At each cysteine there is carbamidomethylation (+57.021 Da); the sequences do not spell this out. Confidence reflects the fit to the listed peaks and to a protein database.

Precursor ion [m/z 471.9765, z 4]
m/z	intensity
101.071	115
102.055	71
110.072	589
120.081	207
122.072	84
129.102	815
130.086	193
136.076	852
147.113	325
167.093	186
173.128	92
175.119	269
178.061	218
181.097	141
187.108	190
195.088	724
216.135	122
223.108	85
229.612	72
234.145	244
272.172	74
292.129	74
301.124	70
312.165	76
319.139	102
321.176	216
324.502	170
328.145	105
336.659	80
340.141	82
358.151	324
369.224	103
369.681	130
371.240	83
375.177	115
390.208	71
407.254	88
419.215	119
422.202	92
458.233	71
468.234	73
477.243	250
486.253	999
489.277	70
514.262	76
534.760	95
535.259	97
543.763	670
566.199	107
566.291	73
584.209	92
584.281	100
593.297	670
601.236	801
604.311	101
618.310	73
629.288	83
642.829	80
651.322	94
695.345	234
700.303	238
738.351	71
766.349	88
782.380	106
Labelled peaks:
- 147.113: y1
- 234.145: y2
- 321.176: y3
- 458.233: y4
- 486.253: y8++
- 324.502: y8+++
- 543.763: y9++
- 593.297: y10++
- 642.829: y11++
- 195.088: b2
- 358.151: b3
- 601.236: b5
- 301.124: b5++
- 700.303: b6
- 129.102: y1-H2O
- 130.086: y1-NH3
- 216.135: y2-H2O
- 477.243: y8-H2O++
- 534.760: y9-H2O++
- 340.141: b3-H2O
- 584.209: b5-NH3
- 167.093: a2
- 292.129: internal-YQ
- 514.262: internal-VREE
- 101.071: immonium Q
- 102.055: immonium E
- 110.072: immonium H
- 136.076: immonium Y
- 535.259: y9-H2O++ M+1
Leading candidate: GHYQN[Deamidated]VVDVREEHSSK
Chance of being right: 80%
Other possibilities: GHYQ[Deamidated]NVVDVREEHSSK (confidence 20%)
The doubt is over which residue is modified.
Source protein: Semenogelin-2 (SEMG2, Q02383)
Location: 218-233
Measured neutral mass: 1883.877 Da

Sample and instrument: The sample derives from Homo sapiens. Experimental condition: material: ejaculated spermatozoa. Peptides were generated by digestion with trypsin. The peptide ions were fragmented by HCD.